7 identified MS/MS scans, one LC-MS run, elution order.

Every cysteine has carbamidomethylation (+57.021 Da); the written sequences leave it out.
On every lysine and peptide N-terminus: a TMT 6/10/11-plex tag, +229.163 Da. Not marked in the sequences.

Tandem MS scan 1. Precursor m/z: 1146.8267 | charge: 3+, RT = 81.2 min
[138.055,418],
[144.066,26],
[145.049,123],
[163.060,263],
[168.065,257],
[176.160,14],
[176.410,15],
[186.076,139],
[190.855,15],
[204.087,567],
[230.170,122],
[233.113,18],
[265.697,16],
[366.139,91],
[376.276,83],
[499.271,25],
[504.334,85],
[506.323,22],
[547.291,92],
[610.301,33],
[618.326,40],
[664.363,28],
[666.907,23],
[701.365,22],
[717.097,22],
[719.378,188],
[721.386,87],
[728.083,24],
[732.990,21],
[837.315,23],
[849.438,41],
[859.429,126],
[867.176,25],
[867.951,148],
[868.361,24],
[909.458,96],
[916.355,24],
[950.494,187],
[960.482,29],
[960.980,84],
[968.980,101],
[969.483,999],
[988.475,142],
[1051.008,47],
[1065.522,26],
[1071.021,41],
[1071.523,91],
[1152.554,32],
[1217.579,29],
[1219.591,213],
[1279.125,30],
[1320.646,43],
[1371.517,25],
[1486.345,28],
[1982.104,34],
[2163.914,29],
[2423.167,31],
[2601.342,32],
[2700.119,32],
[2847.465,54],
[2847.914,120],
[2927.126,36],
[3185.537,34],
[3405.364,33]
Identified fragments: 376.276 -> y1, 504.334 -> y2, 664.363 -> y3, 721.386 -> y4, 849.438 -> y6, 950.494 -> y7, 1065.522 -> y8, 1219.591 -> y10, 610.301 -> y10²⁺, 1320.646 -> y11, 1071.523 -> b10, 499.271 -> b3-NH3, 138.055 -> HexNAc fragment oxonium, 144.066 -> HexNAc fragment oxonium, 168.065 -> HexNAc-2H2O oxonium, 186.076 -> HexNAc-H2O oxonium, 204.087 -> HexNAc oxonium, 366.139 -> HexHexNAc oxonium, 867.951 -> Y0²⁺, 969.483 -> Y1²⁺, 1071.021 -> Y2²⁺, 230.170 -> whole tag
Proposed sequence: N[+1702.5813]ATPGDTGAGCQK as its M+1 isotope - highly likely
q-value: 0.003 | Protein match: Mucin-5AC (MUC5AC, P98088) | Residues: 813-825 | Taxon: Homo sapiens

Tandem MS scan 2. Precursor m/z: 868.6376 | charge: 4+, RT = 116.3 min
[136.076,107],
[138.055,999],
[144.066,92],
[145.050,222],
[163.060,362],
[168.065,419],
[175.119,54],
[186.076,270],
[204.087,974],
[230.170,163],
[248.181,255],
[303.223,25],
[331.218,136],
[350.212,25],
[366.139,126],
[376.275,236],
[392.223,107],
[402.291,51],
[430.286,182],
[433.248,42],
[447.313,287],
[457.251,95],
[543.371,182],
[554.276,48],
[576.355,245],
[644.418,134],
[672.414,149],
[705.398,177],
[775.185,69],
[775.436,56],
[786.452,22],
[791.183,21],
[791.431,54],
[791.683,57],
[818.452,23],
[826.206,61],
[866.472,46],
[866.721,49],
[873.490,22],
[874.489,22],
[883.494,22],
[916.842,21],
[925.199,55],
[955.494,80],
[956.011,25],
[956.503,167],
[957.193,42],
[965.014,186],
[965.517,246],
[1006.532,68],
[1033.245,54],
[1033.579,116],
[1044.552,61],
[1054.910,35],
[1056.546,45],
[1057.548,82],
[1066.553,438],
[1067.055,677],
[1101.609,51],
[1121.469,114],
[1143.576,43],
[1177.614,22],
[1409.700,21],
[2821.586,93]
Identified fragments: 376.275 -> y1, 447.313 -> y2, 576.355 -> y3, 705.398 -> y4, 955.494 -> y6, 1056.546 -> y7, 1143.576 -> y8, 331.218 -> b1, 430.286 -> b2, 543.371 -> b3, 672.414 -> b4, 786.452 -> b5, 873.490 -> b6, 303.223 -> a1, 402.291 -> a2, 644.418 -> a4, 138.055 -> HexNAc fragment oxonium, 144.066 -> HexNAc fragment oxonium, 168.065 -> HexNAc-2H2O oxonium, 186.076 -> HexNAc-H2O oxonium, 204.087 -> HexNAc oxonium, 366.139 -> HexHexNAc oxonium, 965.014 -> Y0²⁺, 1066.553 -> Y1²⁺, 136.076 -> imm Y, 230.170 -> whole tag, 874.489 -> b6 isotope, 965.517 -> Y0²⁺ isotope, 1067.055 -> Y1²⁺ isotope
Proposed sequence: TVLENSTSYEEAK carrying about 1541 Da of N-glycan of unsettled composition, taking the precursor as the M+2 isotope peak - highly likely

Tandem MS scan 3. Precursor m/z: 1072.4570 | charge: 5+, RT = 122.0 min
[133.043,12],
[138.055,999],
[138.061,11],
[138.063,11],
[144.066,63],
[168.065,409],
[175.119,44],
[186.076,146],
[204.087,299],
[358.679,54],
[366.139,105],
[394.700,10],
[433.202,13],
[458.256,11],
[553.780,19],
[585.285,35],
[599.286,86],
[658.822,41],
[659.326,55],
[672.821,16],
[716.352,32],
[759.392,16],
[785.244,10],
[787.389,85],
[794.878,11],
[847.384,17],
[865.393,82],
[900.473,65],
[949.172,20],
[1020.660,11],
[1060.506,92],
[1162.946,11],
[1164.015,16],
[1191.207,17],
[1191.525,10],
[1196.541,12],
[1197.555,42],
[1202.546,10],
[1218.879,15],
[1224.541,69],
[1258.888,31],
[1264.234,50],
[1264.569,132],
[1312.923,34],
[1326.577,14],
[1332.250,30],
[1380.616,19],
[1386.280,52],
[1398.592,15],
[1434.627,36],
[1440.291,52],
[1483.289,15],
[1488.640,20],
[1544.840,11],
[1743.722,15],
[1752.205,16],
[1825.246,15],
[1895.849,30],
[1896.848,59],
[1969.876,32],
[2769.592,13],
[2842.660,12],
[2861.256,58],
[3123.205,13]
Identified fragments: 175.119 -> y1, 865.393 -> y7, 433.202 -> y7²⁺, 1264.569 -> y20²⁺, 458.256 -> b3, 659.326 -> b5, 716.352 -> b6, 787.389 -> b7, 900.473 -> b8, 1060.506 -> b9, 1197.555 -> b10, 599.286 -> b10²⁺, 672.821 -> b11²⁺, 794.878 -> b13²⁺, 847.384 -> y7-H2O, 759.392 -> a7, 138.055 -> HexNAc fragment oxonium, 144.066 -> HexNAc fragment oxonium, 168.065 -> HexNAc-2H2O oxonium, 186.076 -> HexNAc-H2O oxonium, 204.087 -> HexNAc oxonium, 366.139 -> HexHexNAc oxonium, 1196.541 -> Y0³⁺, 1264.234 -> Y1³⁺, 1312.923 -> Y1+Fuc³⁺, 1380.616 -> Y2+Fuc³⁺, 1895.849 -> Y1²⁺, 133.043 -> imm C(cam)
Proposed sequence: GGNSNGALCHFPFLYNNHN[+1768.6395]YTDCTSEGRR as its M+2 isotope - highly likely
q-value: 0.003 | Protein match: Fibronectin (FN1, P02751) | Residues: 412-440 | Taxon: Homo sapiens

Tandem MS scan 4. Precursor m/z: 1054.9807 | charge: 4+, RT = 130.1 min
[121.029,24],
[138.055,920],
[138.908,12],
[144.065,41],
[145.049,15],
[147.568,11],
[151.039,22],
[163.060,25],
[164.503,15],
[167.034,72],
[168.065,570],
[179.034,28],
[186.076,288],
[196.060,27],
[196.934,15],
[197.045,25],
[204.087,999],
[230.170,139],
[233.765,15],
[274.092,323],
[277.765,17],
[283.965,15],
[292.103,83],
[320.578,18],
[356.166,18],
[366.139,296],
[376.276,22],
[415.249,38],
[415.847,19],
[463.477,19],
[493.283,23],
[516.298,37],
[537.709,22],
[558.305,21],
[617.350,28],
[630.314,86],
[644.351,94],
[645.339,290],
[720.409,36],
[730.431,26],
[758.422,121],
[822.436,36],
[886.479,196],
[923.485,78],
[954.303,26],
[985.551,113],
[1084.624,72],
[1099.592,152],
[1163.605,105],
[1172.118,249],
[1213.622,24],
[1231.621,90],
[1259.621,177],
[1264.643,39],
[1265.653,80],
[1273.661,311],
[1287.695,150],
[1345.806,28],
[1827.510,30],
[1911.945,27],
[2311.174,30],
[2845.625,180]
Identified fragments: 376.276 -> y1, 720.409 -> y4, 1084.624 -> y8, 415.249 -> b2, 516.298 -> b3, 645.339 -> b4, 758.422 -> b5, 886.479 -> b6, 985.551 -> b7, 1099.592 -> b8, 1259.621 -> b9, 1911.945 -> y15-NH3, 730.431 -> a5, 1231.621 -> a9, 138.055 -> HexNAc fragment oxonium, 144.065 -> HexNAc fragment oxonium, 168.065 -> HexNAc-2H2O oxonium, 186.076 -> HexNAc-H2O oxonium, 204.087 -> HexNAc oxonium, 274.092 -> NeuAc-H2O oxonium, 292.103 -> NeuAc oxonium, 366.139 -> HexHexNAc oxonium, 1172.118 -> Y0²⁺, 1273.661 -> Y1²⁺, 230.170 -> whole tag
Proposed sequence: GQTEIQVNCPPAVTEN[+1872.6505]K as its M+1 isotope - highly likely
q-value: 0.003 | Protein match: Synaptophysin-like protein 1 (SYPL1, Q16563) | Residues: 56-72 | Taxon: Homo sapiens

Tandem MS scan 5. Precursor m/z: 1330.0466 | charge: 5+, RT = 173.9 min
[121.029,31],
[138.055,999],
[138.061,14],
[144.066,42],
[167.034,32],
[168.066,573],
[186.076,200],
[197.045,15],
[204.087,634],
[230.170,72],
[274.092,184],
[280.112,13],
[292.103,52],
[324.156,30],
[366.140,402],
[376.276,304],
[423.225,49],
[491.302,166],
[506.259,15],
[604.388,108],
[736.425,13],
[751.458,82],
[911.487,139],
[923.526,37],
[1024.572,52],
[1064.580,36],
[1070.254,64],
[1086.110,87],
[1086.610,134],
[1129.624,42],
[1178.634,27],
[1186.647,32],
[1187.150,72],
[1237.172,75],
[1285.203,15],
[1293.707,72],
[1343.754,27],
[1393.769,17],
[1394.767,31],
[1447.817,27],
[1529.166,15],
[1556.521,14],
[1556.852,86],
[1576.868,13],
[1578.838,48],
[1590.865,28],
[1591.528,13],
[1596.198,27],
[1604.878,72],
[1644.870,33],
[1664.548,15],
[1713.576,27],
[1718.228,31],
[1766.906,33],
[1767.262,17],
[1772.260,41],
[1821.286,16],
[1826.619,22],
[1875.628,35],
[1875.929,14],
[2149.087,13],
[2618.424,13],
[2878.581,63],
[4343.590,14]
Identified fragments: 376.276 -> y1, 491.302 -> y2, 604.388 -> y3, 751.458 -> y4, 911.487 -> y5, 1024.572 -> y6, 1447.817 -> y10, 1576.868 -> y11, 923.526 -> y13²⁺, 1086.110 -> y16²⁺, 1129.624 -> y17²⁺, 1186.647 -> y18²⁺, 1237.172 -> y19²⁺, 1293.707 -> y20²⁺, 1393.769 -> y22²⁺, 1604.878 -> y26²⁺, 1070.254 -> y26³⁺, 1285.203 -> y20-NH3²⁺, 138.055 -> HexNAc fragment oxonium, 144.066 -> HexNAc fragment oxonium, 168.066 -> HexNAc-2H2O oxonium, 186.076 -> HexNAc-H2O oxonium, 204.087 -> HexNAc oxonium, 366.140 -> HexHexNAc oxonium, 1596.198 -> Y1³⁺, 1644.870 -> Y1+Fuc³⁺, 324.156 -> internal-PPE, 423.225 -> internal-VPPE, 230.170 -> whole tag, 1086.610 -> y16²⁺ isotope, 1187.150 -> y18²⁺ isotope
Proposed sequence: RSNYTPITNVPPEVTVLTNSPVELREPNVLICFIDK with an N-glycan of about 2061 Da, composition not settled, taking the precursor as the M+2 isotope peak - highly likely

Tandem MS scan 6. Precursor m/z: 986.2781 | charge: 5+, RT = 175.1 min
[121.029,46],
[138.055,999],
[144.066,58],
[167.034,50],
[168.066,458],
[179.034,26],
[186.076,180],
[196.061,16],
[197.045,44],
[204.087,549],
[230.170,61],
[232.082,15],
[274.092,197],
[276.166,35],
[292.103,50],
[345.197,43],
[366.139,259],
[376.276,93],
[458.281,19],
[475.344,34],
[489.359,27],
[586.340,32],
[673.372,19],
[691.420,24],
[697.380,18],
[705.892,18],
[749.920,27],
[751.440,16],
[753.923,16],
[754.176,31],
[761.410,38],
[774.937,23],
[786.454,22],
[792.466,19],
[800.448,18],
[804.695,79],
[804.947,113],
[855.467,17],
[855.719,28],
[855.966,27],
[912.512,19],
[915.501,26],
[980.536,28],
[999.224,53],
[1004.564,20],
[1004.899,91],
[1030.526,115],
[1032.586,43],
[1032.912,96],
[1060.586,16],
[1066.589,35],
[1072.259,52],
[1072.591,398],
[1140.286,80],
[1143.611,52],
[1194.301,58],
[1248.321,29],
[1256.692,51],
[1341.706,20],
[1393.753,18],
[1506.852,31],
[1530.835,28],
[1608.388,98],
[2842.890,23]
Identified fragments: 376.276 -> y1, 475.344 -> y2, 691.420 -> y4, 792.466 -> y5, 345.197 -> b1, 458.281 -> b2, 586.340 -> b3, 673.372 -> b4, 786.454 -> b5, 915.501 -> b6, 1030.526 -> b7, 1143.611 -> b8, 1256.692 -> b9, 1393.753 -> b10, 697.380 -> b10²⁺, 761.410 -> b11²⁺, 138.055 -> HexNAc fragment oxonium, 144.066 -> HexNAc fragment oxonium, 168.066 -> HexNAc-2H2O oxonium, 186.076 -> HexNAc-H2O oxonium, 204.087 -> HexNAc oxonium, 274.092 -> NeuAc-H2O oxonium, 292.103 -> NeuAc oxonium, 366.139 -> HexHexNAc oxonium, 753.923 -> Y0⁴⁺, 804.695 -> Y1⁴⁺, 855.467 -> Y2⁴⁺, 1004.899 -> Y0³⁺, 1072.591 -> Y1³⁺, 1140.286 -> Y2³⁺, 1194.301 -> Y3³⁺, 1248.321 -> Y4³⁺, 1506.852 -> Y0²⁺, 1608.388 -> Y1²⁺, 230.170 -> whole tag, 754.176 -> Y0⁴⁺ isotope, 804.947 -> Y1⁴⁺ isotope, 855.719 -> Y2⁴⁺ isotope, 855.966 -> Y2⁴⁺ 2nd isotope
Proposed sequence: DLQSLEDILHQVEN[+1913.6770]KTSEVK as its M+1 isotope - highly likely
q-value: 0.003 | Protein match: Fibrinogen gamma chain (FGG, P02679) | Residues: 65-84 | Taxon: Homo sapiens

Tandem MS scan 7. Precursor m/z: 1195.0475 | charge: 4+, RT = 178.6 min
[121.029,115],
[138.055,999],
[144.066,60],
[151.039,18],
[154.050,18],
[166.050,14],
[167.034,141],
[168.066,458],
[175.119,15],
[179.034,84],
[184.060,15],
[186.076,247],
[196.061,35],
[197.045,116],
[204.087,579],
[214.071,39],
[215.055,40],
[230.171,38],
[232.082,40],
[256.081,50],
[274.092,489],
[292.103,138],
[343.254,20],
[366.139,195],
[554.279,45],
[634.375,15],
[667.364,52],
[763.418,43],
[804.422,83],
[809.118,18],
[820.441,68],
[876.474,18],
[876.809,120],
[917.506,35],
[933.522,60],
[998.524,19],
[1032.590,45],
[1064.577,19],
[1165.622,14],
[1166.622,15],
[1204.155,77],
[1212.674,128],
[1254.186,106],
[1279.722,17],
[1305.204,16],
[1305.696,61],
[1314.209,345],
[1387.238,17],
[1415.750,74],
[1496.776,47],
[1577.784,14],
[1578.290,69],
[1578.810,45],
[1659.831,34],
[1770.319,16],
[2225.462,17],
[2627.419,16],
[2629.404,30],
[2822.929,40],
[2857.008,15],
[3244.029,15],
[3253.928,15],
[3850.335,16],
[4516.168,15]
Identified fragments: 175.119 -> y1, 554.279 -> y4, 667.364 -> y5, 804.422 -> y6, 917.506 -> y7, 1064.577 -> y8, 1165.622 -> y9, 343.254 -> b1, 634.375 -> b4, 763.418 -> b5, 820.441 -> b6, 933.522 -> b7, 1032.590 -> b8, 138.055 -> HexNAc fragment oxonium, 144.066 -> HexNAc fragment oxonium, 168.066 -> HexNAc-2H2O oxonium, 186.076 -> HexNAc-H2O oxonium, 204.087 -> HexNAc oxonium, 274.092 -> NeuAc-H2O oxonium, 292.103 -> NeuAc oxonium, 366.139 -> HexHexNAc oxonium, 876.474 -> Y1³⁺, 1212.674 -> Y0²⁺, 1314.209 -> Y1²⁺, 1387.238 -> Y1+Fuc²⁺, 1415.750 -> Y2²⁺, 1496.776 -> Y3²⁺, 2627.419 -> Y1, 230.171 -> whole tag, 876.809 -> Y1³⁺ isotope, 1166.622 -> y9 isotope
Proposed sequence: LGSFEGLVN[+2350.8304]LTFIHLQHNR as its M+2 isotope - highly likely
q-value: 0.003 | Protein match: Lumican (LUM, P51884) | Residues: 152-170 | Taxon: Homo sapiens

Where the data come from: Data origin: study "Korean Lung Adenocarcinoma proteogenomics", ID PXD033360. Species: Homo sapiens. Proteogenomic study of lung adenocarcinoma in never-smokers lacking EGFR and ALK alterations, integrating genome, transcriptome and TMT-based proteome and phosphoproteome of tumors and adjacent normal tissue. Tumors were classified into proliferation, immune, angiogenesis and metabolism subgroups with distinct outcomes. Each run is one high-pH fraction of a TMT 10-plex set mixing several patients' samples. Experimental condition: material: lung tissue; clinical group: never-smoker lung adenocarcinoma without EGFR or ALK alteration; extract: tryptic peptides, high-pH reversed-phase fraction, global proteome; fraction: 21. The protease used was trypsin. How were the spectra acquired? On Q Exactive, using HCD.